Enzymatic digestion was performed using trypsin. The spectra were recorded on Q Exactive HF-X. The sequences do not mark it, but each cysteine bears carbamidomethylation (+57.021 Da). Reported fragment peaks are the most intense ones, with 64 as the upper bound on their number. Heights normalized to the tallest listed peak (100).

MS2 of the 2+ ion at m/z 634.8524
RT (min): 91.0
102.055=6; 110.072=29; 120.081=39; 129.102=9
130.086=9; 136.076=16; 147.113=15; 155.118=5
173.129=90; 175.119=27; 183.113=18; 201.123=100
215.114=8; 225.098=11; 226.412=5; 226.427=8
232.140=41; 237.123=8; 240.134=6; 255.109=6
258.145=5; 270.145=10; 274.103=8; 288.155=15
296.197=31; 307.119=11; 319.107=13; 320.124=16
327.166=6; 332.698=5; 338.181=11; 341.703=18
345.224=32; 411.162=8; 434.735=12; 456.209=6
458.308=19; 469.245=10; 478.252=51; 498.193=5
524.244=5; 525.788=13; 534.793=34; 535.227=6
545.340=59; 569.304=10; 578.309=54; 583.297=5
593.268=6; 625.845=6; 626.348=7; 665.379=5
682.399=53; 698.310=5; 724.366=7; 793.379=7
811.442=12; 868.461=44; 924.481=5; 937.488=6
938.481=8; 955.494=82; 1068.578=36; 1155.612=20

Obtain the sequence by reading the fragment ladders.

With m/z 634.8524 and charge 2+, the precursor has a neutral mass of 1267.690 Da.

y series from the C-terminal end, starting value H2O + H+ (19.018):
y1 175.119: +156.101 = R
y2 232.140: +57.021 = G
y3 345.224: +113.084 = L/I
y4 458.308: +113.084 = L/I
y5 545.340: +87.032 = S
y6 682.399: +137.059 = H
y7 811.442: +129.043 = E
y8 868.461: +57.019 = G
y9 955.494: +87.033 = S
y10 1068.578: +113.084 = L/I
y11 1155.612: +87.034 = S
Step from the last y ion to MH+: 113.09 = L/I

From the N-terminus, the b series, with one proton (1.007) as its origin:
b2 201.123: +200.116 = tentatively L/I + S, or T + V, order unknown
b(n) 724.366: +523.243 = a gap, not read here
b(n) 924.481: +200.115 = tentatively L/I + S, or T + V, order unknown
From the final b ion to the whole peptide (MH+ minus water): 326.21 = a gap, not read here

Matched to ISLSGEHSIIGR, 1267.688 Da calc. These steps cannot tell L from I.

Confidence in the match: secure, 99%
Peaks accounted for: 175.119 y_1+ +R | 232.140 y_2+ +G | 345.224 y_3+ +I | 458.308 y_4+ +I | 545.340 y_5+ +S | 682.399 y_6+ +H | 341.703 y_6++ | 811.442 y_7+ +E | 868.461 y_8+ +G | 434.735 y_8++ | 955.494 y_9+ +S | 478.252 y_9++ | 1068.578 y_10+ +L | 534.793 y_10++ | 1155.612 y_11+ +S | 578.309 y_11++ | 201.123 b_2+ +IS | 724.366 b_7+ | 924.481 b_9+ +SI | 215.114 y_2-NH3+ | 665.379 y_6-NH3+ | 332.698 y_6-H2O++ | 937.488 y_9-H2O+ | 469.245 y_9-H2O++ | 525.788 y_10-H2O++ | 183.113 b_2-H2O+ | 296.197 b_3-H2O+ | 793.379 b_8-H2O+ | 173.129 a_2+ | 625.845 p-H2O++ | 225.098 int. HS | 240.134 int. LSG-H2O | 258.145 int. LSG | 270.145 int. SLS-H2O | 274.103 int. SGE | 288.155 int. SLS | 338.181 int. HSI | 411.162 int. SGEH | 102.055 imm E | 110.072 imm H | 626.348 p-H2O++ iso1